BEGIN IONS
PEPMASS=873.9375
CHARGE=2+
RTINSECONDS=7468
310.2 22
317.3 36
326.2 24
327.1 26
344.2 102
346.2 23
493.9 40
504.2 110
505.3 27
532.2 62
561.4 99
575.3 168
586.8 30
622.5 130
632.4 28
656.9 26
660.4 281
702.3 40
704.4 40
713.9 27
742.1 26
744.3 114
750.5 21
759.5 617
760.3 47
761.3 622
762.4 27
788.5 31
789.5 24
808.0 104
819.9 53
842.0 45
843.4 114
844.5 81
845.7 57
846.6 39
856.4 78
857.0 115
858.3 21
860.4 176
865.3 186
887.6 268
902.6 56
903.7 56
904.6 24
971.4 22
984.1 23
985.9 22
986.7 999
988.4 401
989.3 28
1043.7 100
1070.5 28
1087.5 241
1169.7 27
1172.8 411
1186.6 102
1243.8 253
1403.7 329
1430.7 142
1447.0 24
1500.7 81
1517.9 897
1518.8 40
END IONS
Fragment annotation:
y3 344.2
y4 504.2
y5 575.3
y6 704.4
y7 761.3
y8 860.4
y9 988.4
y10 1087.5
y11 1186.6
y13 1430.7
b1 317.3
b3 561.4
b4 660.4
b5 759.5
b6 887.6
b7 986.7
b8 1043.7
b9 1172.8
b10 1243.8
b11 1403.7
b12 1517.9
y3-H2O 326.2
y7-NH3 744.3
y8-NH3 843.4
y9-NH3 971.4
y10-NH3 1070.5
y11-NH3 1169.7
b12-NH3 1500.7
a4 632.4
y4 isotope 505.3
b5 isotope 760.3
y7 isotope 762.4
y9 isotope 989.3
b12 isotope 1518.8
Proposed peptide: (+229.16)-SPFVVQVGEAC(+57.02)NPN
P(correct): 99%
Calculated monoisotopic mass: 1745.8610 Da
Mass error: -0.3 ppm
Explained intensity: 82%
Species: Homo sapiens
Measured neutral mass: 1745.860 Da

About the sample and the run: Sample organism: Homo sapiens. Recorded for this sample: run type: fraction series; strain: Jurkat; material: cells; health: T-cell acute lymphoblastic leukemia cell line; time: 4 hours; tmt channels: vehicle (DMSO) x3, ALV1 1 µM, ALV2 1 µM; fraction: 24. The protease used was trypsin. Instrument = Orbitrap Fusion Lumos; fragmentation = CID. Expect fragment mass errors of up to 0.5 m/z.